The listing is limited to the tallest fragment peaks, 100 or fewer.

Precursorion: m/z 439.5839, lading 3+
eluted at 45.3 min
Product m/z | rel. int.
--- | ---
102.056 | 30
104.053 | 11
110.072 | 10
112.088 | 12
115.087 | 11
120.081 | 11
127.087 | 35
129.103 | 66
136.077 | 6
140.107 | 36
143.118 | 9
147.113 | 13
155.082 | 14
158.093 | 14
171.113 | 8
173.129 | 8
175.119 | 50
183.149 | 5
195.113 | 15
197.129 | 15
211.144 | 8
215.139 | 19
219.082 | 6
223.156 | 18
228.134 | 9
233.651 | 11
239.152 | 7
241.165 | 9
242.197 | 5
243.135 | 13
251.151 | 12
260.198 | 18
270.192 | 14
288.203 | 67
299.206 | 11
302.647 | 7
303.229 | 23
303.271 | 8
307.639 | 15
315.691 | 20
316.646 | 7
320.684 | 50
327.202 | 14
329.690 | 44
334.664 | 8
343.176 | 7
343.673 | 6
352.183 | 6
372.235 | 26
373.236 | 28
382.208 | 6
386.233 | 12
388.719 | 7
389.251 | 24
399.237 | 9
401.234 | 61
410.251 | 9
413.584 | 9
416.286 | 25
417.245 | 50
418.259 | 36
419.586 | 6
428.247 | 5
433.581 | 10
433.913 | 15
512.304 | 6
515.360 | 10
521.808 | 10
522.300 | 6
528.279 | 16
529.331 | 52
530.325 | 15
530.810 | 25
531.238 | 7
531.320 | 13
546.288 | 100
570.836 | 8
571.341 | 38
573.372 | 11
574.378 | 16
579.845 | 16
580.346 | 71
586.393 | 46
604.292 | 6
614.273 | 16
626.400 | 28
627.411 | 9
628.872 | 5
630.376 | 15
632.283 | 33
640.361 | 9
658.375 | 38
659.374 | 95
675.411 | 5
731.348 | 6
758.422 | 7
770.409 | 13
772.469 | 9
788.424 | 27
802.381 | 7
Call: RLMKELEEIR - 0.99
Modifications: none; Molecular formula: C56H101N17O17S; Calculated mass: 1315.7282 Da; Error: +1.3 ppm; Matched intensity: 47%; Measured neutral mass: 1315.730 Da; Order taken from the database: R1-L2
Ions assigned: 102.056 is imm(E), 104.053 is imm(M), 112.088 is imm(R-NH3), 127.087 is b2-NH3++, 158.093 is y1-NH3, 175.119 is y1, 215.139 is int(EL-CO), 242.197 is a2, 243.135 is int(EL), 270.192 is b2, 288.203 is y2, 320.684 is b5-H2O++, 329.690 is b5++, 373.236 is a3, 386.233 is b6++, 399.237 is y3-H2O, 401.234 is b3, 417.245 is y3, 433.581 is precursor-H2O+++, 433.913 is precursor-NH3+++, 512.304 is b4-NH3, 528.279 is y4-H2O, 529.331 is b4, 546.288 is y4, 630.376 is a5, 640.361 is b5-H2O, 658.375 is b5, 659.374 is y5, 770.409 is y6-H2O, 788.424 is y6

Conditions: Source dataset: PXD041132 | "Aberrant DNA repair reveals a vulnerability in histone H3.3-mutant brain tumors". Derived from Homo sapiens. The sample was digested using trypsin. Precursors were fragmented using HCD; instrument: Q Exactive HF.